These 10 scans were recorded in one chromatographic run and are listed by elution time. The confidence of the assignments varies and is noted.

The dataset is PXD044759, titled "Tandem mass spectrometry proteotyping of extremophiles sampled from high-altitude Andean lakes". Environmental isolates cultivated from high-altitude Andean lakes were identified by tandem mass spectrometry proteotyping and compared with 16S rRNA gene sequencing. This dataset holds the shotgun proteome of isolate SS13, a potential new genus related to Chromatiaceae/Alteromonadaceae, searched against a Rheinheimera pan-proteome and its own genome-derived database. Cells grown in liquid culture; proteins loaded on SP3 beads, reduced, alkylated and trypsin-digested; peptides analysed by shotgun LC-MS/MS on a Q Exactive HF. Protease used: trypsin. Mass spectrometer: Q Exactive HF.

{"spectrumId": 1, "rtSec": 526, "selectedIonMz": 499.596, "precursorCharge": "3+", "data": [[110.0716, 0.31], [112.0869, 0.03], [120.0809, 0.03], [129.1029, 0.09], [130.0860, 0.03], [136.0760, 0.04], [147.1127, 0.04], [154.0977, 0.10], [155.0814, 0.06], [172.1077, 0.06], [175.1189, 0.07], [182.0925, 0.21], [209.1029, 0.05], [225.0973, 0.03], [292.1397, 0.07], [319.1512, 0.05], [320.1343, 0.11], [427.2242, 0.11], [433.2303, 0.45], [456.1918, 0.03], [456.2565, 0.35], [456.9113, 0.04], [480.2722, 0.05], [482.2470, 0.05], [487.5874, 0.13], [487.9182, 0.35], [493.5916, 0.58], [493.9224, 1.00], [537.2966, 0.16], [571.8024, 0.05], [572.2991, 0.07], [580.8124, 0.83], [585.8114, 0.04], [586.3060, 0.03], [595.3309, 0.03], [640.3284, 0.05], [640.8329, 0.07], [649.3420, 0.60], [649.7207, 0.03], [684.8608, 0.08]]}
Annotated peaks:
175.1189 y1 +R
456.2565 y4 +PSP
480.2722 y8++
537.2966 y9++ +N
580.8124 y10++ +S
649.3420 y11++ +H
433.2303 y11+++
684.8608 y12++ +A
456.9113 y12+++
595.3309 y5-NH3
571.8024 y10-H2O++
572.2991 y10-NH3++
640.8329 y11-NH3++
182.0925 b2-H2O
319.1512 b3-H2O
320.1343 b3-NH3
172.1077 a2
493.5916 p-H2O+++
493.9224 p-NH3+++
209.1029 internal-AH
225.0973 internal-HS
110.0716 imm. H
112.0869 imm. R-NH3
120.0809 imm. F
Possible identities: {"QAHSNSFLRPSPR": "99%"}
Residues the ladder does not order: S6-R9, P10-P12

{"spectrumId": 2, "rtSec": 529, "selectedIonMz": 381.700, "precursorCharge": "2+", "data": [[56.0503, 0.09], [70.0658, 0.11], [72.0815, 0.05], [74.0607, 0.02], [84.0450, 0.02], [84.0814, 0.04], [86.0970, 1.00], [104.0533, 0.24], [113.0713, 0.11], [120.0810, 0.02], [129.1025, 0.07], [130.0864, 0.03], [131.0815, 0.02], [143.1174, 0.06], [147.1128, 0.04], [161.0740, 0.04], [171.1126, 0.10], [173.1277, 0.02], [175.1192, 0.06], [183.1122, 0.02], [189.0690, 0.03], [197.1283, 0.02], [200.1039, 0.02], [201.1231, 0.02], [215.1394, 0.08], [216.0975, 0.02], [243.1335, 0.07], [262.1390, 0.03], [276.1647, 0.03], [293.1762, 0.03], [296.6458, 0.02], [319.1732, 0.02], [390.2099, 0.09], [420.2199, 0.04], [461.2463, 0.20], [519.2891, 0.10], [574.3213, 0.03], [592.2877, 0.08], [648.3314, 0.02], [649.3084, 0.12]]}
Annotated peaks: nothing assigned
Possible identities: none found

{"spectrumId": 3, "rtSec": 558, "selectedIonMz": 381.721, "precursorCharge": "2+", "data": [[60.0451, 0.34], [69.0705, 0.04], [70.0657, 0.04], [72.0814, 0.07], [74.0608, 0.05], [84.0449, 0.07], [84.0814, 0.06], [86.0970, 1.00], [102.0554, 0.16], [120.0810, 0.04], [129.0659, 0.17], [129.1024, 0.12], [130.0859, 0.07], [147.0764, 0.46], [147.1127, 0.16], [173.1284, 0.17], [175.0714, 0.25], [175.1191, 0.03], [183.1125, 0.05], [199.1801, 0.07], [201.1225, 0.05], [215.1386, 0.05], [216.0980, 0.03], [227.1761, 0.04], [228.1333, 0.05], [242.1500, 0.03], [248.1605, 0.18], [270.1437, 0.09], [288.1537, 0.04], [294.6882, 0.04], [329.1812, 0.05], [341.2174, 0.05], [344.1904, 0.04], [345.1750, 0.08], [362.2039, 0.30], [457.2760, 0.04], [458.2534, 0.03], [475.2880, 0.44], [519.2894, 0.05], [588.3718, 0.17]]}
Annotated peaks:
147.1127 y1 +K
248.1605 y2 +T
362.2039 y3 +N
475.2880 y4 +I
588.3718 y5 +I
294.6882 y5++
175.0714 b2 +SS
288.1537 b3 +I
129.1024 y1-H2O
130.0859 y1-NH3
344.1904 y3-H2O
345.1750 y3-NH3
457.2760 y4-H2O
270.1437 b3-H2O
60.0451 a1
147.0764 a2
173.1284 internal-SI-CO
183.1125 internal-SI-H2O
199.1801 internal-II-CO
201.1225 internal-SI
216.0980 internal-NT
227.1761 internal-II
228.1333 internal-IN
329.1812 internal-INT
341.2174 internal-IIN
74.0608 imm. T
84.0814 imm. K-NH3
86.0970 imm. L/I
Possible identities: {"SSIINTK": "80%"}

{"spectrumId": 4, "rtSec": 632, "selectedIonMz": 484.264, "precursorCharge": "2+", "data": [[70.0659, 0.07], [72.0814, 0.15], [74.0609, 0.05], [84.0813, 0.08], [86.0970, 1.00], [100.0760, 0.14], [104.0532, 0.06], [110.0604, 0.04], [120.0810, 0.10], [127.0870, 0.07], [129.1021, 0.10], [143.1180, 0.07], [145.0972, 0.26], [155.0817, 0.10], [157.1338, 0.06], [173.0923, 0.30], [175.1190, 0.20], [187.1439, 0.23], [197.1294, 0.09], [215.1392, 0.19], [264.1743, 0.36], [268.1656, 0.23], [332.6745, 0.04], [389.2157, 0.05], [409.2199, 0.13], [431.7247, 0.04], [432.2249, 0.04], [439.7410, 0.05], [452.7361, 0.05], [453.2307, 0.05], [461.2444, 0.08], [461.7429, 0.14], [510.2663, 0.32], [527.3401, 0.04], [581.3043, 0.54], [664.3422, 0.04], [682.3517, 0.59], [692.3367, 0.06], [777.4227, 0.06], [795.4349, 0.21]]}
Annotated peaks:
175.1190 y1 +R
409.2199 y3 +YA
510.2663 y4 +T
581.3043 y5 +A
682.3517 y6 +T
795.4349 y7 +L
173.0923 b2 +AT
664.3422 y6-H2O
332.6745 y6-H2O++
777.4227 y7-H2O
389.2157 y7-H2O++
439.7410 y8-H2O++
155.0817 b2-H2O
268.1656 b3-H2O
145.0972 a2
187.1439 internal-TL-CO
197.1294 internal-TL-H2O
215.1392 internal-TL
74.0609 imm. T
86.0970 imm. L/I
Possible identities: {"ATLTATYAR": "99%"}
Residues the ladder does not order: A1-T2, Y7-A8

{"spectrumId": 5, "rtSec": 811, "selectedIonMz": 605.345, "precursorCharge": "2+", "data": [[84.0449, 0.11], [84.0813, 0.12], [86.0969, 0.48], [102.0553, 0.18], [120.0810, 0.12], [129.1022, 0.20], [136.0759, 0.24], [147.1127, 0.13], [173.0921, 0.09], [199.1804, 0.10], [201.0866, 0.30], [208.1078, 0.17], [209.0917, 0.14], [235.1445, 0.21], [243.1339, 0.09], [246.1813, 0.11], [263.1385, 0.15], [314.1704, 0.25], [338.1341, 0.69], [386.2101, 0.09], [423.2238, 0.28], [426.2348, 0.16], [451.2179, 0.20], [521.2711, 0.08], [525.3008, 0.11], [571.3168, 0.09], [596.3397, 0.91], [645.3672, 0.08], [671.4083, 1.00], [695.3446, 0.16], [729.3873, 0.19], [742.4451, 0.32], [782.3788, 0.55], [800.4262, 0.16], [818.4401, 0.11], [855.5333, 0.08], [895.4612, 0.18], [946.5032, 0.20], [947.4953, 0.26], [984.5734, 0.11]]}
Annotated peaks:
147.1127 y1 +K
246.1813 y2 +V
671.4083 y6
742.4451 y7 +A
855.5333 y8 +L
984.5734 y9 +E
129.1022 y1-H2O
208.1078 b2-H2O
209.0917 b2-NH3
338.1341 b3-NH3
451.2179 b4-NH3
521.2711 b5-H2O
818.4401 b8-H2O
946.5032 b9-H2O
596.3397 p-H2O++
243.1339 internal-EL
314.1704 internal-ELA
426.2348 internal-PSLQ
525.3008 internal-PSLQV
84.0449 imm. E-H2O
84.0813 imm. K-NH3
86.0969 imm. L/I
102.0553 imm. E
Possible identities: {"QPELAPSLQVK": "98%"}
Residues the ladder does not order: Q1-P2, P6-Q9

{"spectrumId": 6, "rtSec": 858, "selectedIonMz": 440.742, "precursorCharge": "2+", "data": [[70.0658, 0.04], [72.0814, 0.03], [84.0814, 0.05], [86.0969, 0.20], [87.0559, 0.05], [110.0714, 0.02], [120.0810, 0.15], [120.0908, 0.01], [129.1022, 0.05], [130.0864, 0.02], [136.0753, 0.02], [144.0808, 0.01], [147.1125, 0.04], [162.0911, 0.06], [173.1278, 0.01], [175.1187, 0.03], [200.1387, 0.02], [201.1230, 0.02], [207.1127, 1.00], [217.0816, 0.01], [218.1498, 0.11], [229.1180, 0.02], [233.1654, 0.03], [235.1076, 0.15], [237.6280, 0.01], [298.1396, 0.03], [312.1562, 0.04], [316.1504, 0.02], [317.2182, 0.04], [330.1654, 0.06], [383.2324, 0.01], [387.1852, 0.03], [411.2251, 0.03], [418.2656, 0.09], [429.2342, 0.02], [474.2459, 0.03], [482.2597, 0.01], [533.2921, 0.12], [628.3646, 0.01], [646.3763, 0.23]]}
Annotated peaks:
147.1125 y1 +K
218.1498 y2 +A
317.2182 y3 +V
418.2656 y4 +T
533.2921 y5 +D
646.3763 y6 +L
235.1076 b2 +SF
129.1022 y1-H2O
130.0864 y1-NH3
200.1387 y2-H2O
201.1230 y2-NH3
628.3646 y6-H2O
207.1127 a2
217.0816 internal-DT
229.1180 internal-LD
298.1396 internal-DTV-H2O
312.1562 internal-LDT-H2O
316.1504 internal-DTV
330.1654 internal-LDT
387.1852 internal-DTVA
429.2342 internal-LDTV
72.0814 imm. V
84.0814 imm. K-NH3
86.0969 imm. L/I
120.0810 imm. F
Possible identities: {"SFLDTVAK": "95%"}
Residues the ladder does not order: S1-F2

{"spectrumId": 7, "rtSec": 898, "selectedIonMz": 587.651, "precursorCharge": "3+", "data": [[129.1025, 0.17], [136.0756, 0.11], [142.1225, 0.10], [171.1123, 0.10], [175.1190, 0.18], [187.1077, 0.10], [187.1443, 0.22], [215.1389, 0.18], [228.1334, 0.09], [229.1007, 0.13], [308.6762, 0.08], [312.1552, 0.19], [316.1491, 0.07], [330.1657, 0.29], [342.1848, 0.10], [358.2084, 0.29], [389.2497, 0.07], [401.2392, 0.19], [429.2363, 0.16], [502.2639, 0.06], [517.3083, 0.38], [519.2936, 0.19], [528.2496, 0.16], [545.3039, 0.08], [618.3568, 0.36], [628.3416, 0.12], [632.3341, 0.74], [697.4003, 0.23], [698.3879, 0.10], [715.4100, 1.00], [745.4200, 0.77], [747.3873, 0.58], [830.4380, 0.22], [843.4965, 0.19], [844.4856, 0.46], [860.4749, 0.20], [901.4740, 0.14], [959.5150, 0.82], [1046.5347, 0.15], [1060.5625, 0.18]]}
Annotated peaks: nothing assigned
Possible identities: none found

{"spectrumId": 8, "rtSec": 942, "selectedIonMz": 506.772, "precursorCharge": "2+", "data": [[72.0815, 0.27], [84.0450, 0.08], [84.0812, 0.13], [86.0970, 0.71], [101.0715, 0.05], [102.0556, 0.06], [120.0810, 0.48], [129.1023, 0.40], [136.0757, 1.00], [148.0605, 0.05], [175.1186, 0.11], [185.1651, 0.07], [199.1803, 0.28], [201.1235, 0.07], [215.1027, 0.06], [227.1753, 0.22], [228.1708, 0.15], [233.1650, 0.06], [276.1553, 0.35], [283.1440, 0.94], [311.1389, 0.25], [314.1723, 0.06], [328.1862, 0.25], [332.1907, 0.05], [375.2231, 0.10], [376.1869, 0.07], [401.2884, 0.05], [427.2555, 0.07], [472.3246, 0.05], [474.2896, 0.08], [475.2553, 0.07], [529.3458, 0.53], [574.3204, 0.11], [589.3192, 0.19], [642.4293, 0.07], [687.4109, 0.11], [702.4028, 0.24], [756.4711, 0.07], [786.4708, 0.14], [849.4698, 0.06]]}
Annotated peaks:
148.0605 y1 +E
276.1553 y2 +K
375.2231 y3 +V
474.2896 y4 +V
589.3192 y5 +D
702.4028 y6 +I
849.4698 y7 +F
311.1389 b2 +YF
283.1440 a2
215.1027 internal-DV
228.1708 internal-VK
314.1723 internal-DVV
328.1862 internal-IDV
376.1869 internal-FID
427.2555 internal-IDVV
475.2553 internal-FIDV
72.0815 imm. V
84.0450 imm. E-H2O
84.0812 imm. K-NH3
86.0970 imm. L/I
102.0556 imm. E
120.0810 imm. F
136.0757 imm. Y
Possible identities: {"YFIDVVKE": "99%"}
Residues the ladder does not order: none
Further peaks fit a co-eluting peptide: AGENIGALLR (2+, m/z 507.29): y1 175.1186, y3 401.2884, y4 472.3246, y5 529.3458, y6 642.4293, y7 756.4711

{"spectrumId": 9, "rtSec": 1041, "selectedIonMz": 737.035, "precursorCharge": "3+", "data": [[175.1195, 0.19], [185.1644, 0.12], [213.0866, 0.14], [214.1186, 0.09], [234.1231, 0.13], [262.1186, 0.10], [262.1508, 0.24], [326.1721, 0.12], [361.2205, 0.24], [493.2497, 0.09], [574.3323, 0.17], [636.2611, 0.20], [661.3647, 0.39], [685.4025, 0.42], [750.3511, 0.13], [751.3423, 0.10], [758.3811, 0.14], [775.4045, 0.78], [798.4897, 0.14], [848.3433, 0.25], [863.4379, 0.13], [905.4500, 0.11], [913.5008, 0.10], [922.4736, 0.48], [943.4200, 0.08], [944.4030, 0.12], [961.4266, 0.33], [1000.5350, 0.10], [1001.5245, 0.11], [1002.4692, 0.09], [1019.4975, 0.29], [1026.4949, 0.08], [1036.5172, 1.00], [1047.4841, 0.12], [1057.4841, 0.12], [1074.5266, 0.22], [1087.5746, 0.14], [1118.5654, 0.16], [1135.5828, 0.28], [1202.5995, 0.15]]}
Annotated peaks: nothing assigned
Possible identities: no peptide assigned

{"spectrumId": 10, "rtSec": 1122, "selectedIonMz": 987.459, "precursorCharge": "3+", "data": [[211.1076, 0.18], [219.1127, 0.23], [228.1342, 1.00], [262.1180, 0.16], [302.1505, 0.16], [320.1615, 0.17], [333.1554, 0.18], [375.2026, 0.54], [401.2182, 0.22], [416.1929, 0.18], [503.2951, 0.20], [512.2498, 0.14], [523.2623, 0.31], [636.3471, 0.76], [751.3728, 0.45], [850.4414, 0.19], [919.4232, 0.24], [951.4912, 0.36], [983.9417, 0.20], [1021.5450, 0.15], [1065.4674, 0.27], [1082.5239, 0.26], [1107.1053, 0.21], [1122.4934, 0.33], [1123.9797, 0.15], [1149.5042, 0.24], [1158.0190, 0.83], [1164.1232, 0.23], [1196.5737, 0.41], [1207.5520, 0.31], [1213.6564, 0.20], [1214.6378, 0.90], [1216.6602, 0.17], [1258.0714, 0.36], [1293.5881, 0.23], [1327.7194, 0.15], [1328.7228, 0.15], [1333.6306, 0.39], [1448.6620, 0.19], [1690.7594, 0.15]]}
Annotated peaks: nothing assigned
Possible identities: no peptide assigned